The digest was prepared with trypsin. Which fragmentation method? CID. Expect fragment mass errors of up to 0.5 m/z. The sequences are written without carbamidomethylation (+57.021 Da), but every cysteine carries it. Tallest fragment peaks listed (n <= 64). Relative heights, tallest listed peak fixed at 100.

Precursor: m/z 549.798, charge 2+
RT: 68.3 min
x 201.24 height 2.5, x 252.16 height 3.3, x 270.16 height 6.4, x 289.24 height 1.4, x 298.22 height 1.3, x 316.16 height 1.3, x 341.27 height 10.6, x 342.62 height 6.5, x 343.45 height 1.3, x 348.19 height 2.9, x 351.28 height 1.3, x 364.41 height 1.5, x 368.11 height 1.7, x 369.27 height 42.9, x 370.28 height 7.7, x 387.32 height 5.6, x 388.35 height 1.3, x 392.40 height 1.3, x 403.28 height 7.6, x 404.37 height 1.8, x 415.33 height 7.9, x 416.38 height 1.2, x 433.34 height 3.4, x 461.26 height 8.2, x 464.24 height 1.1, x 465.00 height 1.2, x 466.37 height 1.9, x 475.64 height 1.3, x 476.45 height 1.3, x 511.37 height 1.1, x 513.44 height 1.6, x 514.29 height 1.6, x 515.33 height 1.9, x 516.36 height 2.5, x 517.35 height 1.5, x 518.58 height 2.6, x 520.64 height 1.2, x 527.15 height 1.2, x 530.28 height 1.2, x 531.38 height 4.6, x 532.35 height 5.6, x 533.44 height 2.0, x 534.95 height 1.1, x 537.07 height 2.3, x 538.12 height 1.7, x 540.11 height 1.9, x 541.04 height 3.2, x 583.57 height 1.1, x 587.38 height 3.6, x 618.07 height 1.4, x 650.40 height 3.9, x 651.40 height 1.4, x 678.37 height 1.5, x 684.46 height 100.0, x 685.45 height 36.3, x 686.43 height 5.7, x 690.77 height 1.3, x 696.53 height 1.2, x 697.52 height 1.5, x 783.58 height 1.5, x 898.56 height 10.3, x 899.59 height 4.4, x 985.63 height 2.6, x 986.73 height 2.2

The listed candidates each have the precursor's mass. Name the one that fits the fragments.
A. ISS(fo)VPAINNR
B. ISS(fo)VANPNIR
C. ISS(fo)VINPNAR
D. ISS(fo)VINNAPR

It is A, ISS(fo)VPAINNR. Ion matches (b and y): 15 for A, 10 for B, 9 for C and 10 for D.

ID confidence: fairly high, 85%
Assignments: b2 201.24, a4 387.32, y3 403.28, y3 isotope 404.37, b4 415.33, b4 isotope 416.38, y4 516.36, precursor-H2O++ 541.04, y5 587.38, y6 684.46, y6 isotope 685.45, y8 898.56, y8 isotope 899.59, y9 985.63